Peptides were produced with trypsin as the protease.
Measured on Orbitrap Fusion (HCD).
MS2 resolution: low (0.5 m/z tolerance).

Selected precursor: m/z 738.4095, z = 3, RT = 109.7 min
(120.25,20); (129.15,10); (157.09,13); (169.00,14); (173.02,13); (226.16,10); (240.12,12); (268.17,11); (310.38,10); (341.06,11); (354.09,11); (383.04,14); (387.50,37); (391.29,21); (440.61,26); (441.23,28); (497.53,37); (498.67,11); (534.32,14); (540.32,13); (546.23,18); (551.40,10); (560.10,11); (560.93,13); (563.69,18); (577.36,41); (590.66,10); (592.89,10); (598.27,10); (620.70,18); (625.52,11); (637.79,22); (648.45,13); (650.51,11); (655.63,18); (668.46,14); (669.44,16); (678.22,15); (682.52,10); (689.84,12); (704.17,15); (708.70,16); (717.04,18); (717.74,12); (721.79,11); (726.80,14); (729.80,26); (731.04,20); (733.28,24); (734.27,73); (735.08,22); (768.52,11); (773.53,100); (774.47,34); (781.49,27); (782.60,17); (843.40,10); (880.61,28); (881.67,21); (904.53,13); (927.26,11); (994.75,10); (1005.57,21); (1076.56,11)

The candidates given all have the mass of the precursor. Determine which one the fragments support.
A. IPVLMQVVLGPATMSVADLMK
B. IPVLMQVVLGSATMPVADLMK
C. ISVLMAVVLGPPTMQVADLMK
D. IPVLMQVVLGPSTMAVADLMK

B

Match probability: 98%
Peak identities: y3 at 391.29 | y5 at 577.36 | y7 at 773.53 | y7^2+ at 387.50 | y8 at 904.53 | y9 at 1005.57 | y10 at 1076.56 | y14^2+ at 717.04 | b3 at 310.38 | b6 at 682.52 | b7 at 781.49 | b8 at 880.61 | b9^2+ at 497.53 | b13^2+ at 655.63 | y1-18 at 129.15 | y7 iso1 at 774.47 | b7 iso1 at 782.60